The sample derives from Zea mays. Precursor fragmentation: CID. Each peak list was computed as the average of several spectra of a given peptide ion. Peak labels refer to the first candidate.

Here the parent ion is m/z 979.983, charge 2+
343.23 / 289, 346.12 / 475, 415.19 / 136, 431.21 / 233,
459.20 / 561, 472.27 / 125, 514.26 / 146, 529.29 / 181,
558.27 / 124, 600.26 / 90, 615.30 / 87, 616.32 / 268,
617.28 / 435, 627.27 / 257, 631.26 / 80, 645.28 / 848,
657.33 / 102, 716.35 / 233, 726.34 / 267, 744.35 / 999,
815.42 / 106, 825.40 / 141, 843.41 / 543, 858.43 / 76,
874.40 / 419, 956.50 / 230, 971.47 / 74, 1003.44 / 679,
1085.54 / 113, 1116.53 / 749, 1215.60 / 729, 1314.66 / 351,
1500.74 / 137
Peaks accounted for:
343.23	y3
472.27	y4
529.29	y5
616.32	y6
874.40	y8
1003.44	y9
1116.53	y10
1215.60	y11
1314.66	y12
1500.74	y13
346.12	b3
459.20	b4
645.28	b5
744.35	b6
843.41	b7
956.50	b8
1085.54	b9
627.27	b5-H2O
726.34	b6-H2O
825.40	b7-H2O
431.21	a4
617.28	a5
716.35	a6
815.42	a7
971.47	parent-NH3 2+
415.19	DLW internal
514.26	DLWV internal
Plausible peptides:
* TEDLWVVLEEESGEPVK (prob. 0.99)
Formula: C87H135N19O32 | Calculated monoisotopic mass: 1957.9521 Da | Explained intensity: 95% | Order not fixed by the main ion series: T1-D3, P15-K17